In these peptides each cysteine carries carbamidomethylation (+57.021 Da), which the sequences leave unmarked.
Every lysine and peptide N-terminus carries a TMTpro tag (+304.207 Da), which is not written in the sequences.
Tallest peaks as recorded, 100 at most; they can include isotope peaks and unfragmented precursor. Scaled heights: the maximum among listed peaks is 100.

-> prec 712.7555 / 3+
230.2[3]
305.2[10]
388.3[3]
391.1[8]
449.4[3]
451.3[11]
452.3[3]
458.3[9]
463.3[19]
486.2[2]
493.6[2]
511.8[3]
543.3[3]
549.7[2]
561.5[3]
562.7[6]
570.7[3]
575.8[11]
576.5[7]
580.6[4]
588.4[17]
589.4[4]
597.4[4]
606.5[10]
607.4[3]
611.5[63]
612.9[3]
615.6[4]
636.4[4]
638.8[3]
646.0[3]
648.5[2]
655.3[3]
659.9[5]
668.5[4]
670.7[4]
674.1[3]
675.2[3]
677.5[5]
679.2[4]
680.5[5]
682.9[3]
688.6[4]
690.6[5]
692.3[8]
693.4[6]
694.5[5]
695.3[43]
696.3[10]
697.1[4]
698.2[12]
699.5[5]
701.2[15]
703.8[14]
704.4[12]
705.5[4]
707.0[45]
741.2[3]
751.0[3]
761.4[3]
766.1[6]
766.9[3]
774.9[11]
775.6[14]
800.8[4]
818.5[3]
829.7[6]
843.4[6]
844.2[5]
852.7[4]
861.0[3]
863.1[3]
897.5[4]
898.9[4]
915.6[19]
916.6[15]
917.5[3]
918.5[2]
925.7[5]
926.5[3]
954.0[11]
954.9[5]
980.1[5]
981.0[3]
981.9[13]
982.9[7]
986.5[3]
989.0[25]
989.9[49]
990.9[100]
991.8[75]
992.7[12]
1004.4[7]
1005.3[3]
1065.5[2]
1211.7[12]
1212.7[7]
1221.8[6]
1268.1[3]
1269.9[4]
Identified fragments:
y1 +K: 451.3
y2 +H: 588.4
y4 +TE: 818.5
y5 +P: 915.6
y5++: 458.3
y6 +A: 986.5
y9 +PGA: 1211.7
y9++: 606.5
b3 +STK: 925.7
b3++: 463.3
b6++ +PGA: 575.8
b7 +A: 1221.8
b7++: 611.5
b10++ +PTE: 774.9
y3-H2O: 699.5
precursor-H2O+++: 707.0
y1 isotope: 452.3
y2 isotope: 589.4
y5 isotope: 916.6
b3 isotope: 926.5
y9 isotope: 1212.7
Candidate: STKPGAAPTEHK, 0.99
Modified residues: only the fixed ones
Formula: C76[13C]21H161N19[15N]6O27
Calculated mass: 2135.2520 Da
Mass error: -3.4 ppm
Matched intensity: 30%
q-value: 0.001
Source protein: Cell cycle and apoptosis regulator protein 2 (CCAR2, Q8N163)
Observed mass: 2135.245 Da

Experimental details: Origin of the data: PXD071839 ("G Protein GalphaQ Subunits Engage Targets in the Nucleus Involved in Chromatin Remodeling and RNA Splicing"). The sample under study is from Homo sapiens. Experimental condition: strain: HEK293A; material: cells; extract: streptavidin pulldown of biotinylated proteins; multiplexed conditions: Galphaq(Q209L)-TurboID, Galphaq(wild type)-TurboID, TurboID-CaaX control. Digest: trypsin. Fragmentation: CID; instrument: Orbitrap Fusion. Expect fragment mass errors of up to 0.5 m/z.